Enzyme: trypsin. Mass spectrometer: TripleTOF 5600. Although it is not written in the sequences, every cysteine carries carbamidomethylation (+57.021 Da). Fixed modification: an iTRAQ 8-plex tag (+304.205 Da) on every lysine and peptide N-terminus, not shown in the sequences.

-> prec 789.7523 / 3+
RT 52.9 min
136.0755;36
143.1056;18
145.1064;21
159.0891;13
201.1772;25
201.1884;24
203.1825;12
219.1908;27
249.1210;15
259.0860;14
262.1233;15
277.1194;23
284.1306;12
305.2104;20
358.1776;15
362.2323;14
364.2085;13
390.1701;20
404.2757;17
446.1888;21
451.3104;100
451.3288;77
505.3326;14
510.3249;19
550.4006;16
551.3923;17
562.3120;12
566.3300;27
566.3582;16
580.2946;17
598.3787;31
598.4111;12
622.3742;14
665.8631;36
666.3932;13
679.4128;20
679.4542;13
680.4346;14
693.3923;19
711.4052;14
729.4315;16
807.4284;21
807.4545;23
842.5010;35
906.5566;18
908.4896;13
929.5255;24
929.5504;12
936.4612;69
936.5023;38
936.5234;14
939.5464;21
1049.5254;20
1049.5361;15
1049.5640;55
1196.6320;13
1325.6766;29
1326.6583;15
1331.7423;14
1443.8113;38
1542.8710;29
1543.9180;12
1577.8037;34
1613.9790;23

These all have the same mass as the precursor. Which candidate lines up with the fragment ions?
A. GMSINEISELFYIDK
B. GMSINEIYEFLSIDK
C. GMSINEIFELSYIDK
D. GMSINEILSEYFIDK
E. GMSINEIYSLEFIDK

C

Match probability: 99%
What each peak is: y1 = 451.3104, b6 = 936.4612, b7 = 1049.5640, immonium Y = 136.0755, y4 = 842.5010, b9 = 1325.6766, y5 = 929.5255, b5 = 807.4284, tag ion = 305.2104, b4 = 693.3923, b1 = 362.2323, b8 = 1196.6320